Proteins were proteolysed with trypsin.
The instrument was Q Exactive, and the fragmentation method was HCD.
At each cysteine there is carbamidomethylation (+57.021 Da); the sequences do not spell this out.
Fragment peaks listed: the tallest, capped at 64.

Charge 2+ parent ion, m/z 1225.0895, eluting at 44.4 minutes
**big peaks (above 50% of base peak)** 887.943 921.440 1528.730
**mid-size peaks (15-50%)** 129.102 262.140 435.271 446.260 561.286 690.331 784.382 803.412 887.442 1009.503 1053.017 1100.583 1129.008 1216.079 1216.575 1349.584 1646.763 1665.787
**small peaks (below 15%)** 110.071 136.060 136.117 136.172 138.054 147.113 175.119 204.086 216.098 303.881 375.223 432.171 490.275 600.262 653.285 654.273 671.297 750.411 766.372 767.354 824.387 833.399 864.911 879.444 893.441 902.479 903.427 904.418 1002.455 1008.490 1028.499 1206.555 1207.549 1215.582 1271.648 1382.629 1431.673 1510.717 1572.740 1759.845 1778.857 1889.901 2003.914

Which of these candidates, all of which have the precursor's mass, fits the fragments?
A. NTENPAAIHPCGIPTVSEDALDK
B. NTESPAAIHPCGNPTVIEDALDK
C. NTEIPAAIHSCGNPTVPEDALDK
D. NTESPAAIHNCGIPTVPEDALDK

Chosen: B (NTESPAAIHPCGNPTVIEDALDK).

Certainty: 99%
Fragment ions: Imm-H = 110.07, y1-H2O = 129.10, y1 = 147.11, b2 = 216.10, y2 = 262.14, y3 = 375.22, b4 = 432.17, y4 = 446.26, int. PAAIH = 490.28, y5 = 561.29, b6 = 600.26, b7-H2O = 653.29, b7-NH3 = 654.27, b7 = 671.30, y6 = 690.33, b8-H2O = 766.37, b8-NH3 = 767.35, b8 = 784.38, y7 = 803.41, y15-H2O²⁺ = 824.39, y15²⁺ = 833.40, a9 = 893.44, y8 = 902.48, b9-H2O = 903.43, b9-NH3 = 904.42, b9 = 921.44, b19²⁺ = 1002.46, y19²⁺ = 1009.50, y20²⁺ = 1053.02, y10 = 1100.58, parent-H2O²⁺ = 1216.08, parent-NH3²⁺ = 1216.58, y12 = 1271.65, b13 = 1349.58, y13 = 1431.67, y14-H2O = 1510.72, y14 = 1528.73, b16 = 1646.76, y15 = 1665.79, b17 = 1759.85, y16 = 1778.86, b19 = 2003.91